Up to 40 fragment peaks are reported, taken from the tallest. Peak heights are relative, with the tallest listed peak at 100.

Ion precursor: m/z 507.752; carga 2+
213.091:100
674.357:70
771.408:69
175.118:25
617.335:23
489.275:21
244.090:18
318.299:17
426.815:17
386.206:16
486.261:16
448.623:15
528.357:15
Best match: ENPGQSLNR [99%]
Elemental formula: C40H67N15O16 | Theoretical neutral mass: 1013.4890 Da | Matched intensity: 57% | Bond coverage: 5 of 8 | Taxon: Homo sapiens | Measured neutral mass: 1013.489 Da | Residues the ladder does not order: E1-N2, S6-N8
What each peak is: y1 175.12, y4 489.28, y5 617.34, y6 674.36, y7 771.41, y7++ 386.21, b2 244.09

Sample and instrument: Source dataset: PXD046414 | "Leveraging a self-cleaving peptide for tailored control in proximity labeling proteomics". The sample was taken from Homo sapiens. Recorded for this sample: material: cells; extract: streptavidin pull-down of biotinylated proteins. The enzyme used for digestion was trypsin. Instrument for these spectra: Q Exactive HF. These are deconvoluted peaks, so an ion of higher charge, the precursor included, can appear at its 1+ m/z.